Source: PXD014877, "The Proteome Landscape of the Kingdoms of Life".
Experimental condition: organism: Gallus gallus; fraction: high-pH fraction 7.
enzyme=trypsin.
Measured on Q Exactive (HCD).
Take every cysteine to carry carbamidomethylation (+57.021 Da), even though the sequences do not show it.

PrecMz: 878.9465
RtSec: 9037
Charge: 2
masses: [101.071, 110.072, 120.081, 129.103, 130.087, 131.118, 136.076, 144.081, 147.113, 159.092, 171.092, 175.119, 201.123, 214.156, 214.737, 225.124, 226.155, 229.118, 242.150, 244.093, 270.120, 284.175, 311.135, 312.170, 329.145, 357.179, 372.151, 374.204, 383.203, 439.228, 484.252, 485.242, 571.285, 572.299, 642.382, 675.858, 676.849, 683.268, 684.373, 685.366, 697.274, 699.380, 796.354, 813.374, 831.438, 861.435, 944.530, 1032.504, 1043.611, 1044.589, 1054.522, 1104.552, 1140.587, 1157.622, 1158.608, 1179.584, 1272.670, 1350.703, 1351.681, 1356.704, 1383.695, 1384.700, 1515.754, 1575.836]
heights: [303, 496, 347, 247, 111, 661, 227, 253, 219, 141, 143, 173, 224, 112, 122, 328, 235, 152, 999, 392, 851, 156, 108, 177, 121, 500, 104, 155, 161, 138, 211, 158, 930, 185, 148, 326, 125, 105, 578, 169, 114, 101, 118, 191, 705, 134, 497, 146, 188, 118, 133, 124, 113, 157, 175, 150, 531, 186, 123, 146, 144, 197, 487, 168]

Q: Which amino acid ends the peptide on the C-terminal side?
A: Glycine, symbol G.

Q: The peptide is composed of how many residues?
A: The peptide is 16 residues long.

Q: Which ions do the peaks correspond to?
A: y3 270.120 | y4 383.203 | y5 484.252 | y6 571.285 | y7 684.373 | y8 831.438 | y9 944.530 | y11 1157.622 | y12 1272.670 | y14 1515.754 | b2 242.150 | b3 357.179 | b4 485.242 | b7 813.374 | y11-NH3 1140.587 | y13-NH3 1383.695 | b2-NH3 225.124 | b6-NH3 697.274 | b7-NH3 796.354 | b12-H2O 1356.704 | a2 214.156 | int. IS 201.123 | int. QD 244.093 | int. DNV 329.145 | int. QDQ 372.151 | int. STLH 439.228 | imm. Q 101.071 | imm. H 110.072 | imm. F 120.081 | y13-NH3 iso1 1384.700

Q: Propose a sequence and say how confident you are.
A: LQDQDNVLFISTLHGG (firm, 99%)